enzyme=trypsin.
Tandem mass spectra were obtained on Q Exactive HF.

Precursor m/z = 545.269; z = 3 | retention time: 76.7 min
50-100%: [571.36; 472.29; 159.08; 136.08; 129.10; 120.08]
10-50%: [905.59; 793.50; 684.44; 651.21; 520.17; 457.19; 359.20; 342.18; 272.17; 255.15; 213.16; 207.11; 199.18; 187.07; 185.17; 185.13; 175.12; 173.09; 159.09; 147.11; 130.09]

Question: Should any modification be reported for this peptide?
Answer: Yes, it is modified: oxidation on M1.

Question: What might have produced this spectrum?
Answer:
1) M(+15.99)ENEMIGEIVISPR (0.90)
2) MENEM(+15.99)IGEIVISPR (0.10)
The fragments leave the site open.

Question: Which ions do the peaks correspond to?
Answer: 175.12: y1 +R | 272.17: y2 +P | 359.20: y3 +S | 472.29: y4 +I | 571.36: y5 +V | 684.44: y6 +I | 520.17: b4 | 651.21: b5 +M | 255.15: y2-NH3 | 342.18: y3-NH3 | 159.08: int(GE-CO) | 185.17: int(IV-CO) | 187.07: int(GE) | 213.16: int(IV)